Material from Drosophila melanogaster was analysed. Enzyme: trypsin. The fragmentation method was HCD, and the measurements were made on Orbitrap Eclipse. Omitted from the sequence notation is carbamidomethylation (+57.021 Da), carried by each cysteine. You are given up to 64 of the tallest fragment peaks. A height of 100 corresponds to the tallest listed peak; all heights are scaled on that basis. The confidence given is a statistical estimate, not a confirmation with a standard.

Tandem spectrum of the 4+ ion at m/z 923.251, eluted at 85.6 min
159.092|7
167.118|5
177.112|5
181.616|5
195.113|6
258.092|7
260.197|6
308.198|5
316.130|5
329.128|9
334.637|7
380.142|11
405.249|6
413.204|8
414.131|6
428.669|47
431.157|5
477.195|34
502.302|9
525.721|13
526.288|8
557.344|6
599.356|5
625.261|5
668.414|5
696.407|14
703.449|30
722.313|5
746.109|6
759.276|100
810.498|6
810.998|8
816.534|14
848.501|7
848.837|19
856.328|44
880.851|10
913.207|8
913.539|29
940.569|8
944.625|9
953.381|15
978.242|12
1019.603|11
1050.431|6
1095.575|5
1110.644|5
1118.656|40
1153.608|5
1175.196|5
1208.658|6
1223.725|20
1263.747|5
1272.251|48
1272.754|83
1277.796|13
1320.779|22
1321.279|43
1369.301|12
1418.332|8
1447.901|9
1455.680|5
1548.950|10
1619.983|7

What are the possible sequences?
WEDPCAPPPPPPLPTSAFLATGLGYLKLPAFKLK (almost certain)

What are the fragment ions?
* 260.197 = y2
* 703.449 = y6
* 816.534 = y7
* 944.625 = y8
* 1277.796 = y11
* 1447.901 = y13
* 1548.950 = y14
* 1619.983 = y15
* 810.498 = y15(2+)
* 940.569 = y17(2+)
* 1019.603 = y19(2+)
* 1118.656 = y21(2+)
* 746.109 = y21(3+)
* 1175.196 = y22(2+)
* 1223.725 = y23(2+)
* 1272.251 = y24(2+)
* 848.501 = y24(3+)
* 1320.779 = y25(2+)
* 880.851 = y25(3+)
* 1369.301 = y26(2+)
* 913.207 = y26(3+)
* 316.130 = b2
* 431.157 = b3
* 759.276 = b6
* 856.328 = b7
* 953.381 = b8
* 1050.431 = b9
* 1263.747 = y24-NH3(2+)
* 167.118 = internal PP-CO
* 195.113 = internal PP
* 258.092 = internal PC
* 308.198 = internal PPL
* 329.128 = internal PCA
* 405.249 = internal YLK
* 502.302 = internal PPPPL
* 557.344 = internal PAFKL
* 599.356 = internal PPPPPL
* 159.092 = imm(W)
* 810.998 = y15(2+) 13C
* 848.837 = y24(3+) 13C
* 1272.754 = y24(2+) 13C
* 1321.279 = y25(2+) 13C

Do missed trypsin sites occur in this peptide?
2 found, after K27 and K32.

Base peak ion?
Ion: b6. m/z: 759.276. Corresponds to the first 6 residues (WEDPCA), charge 1+.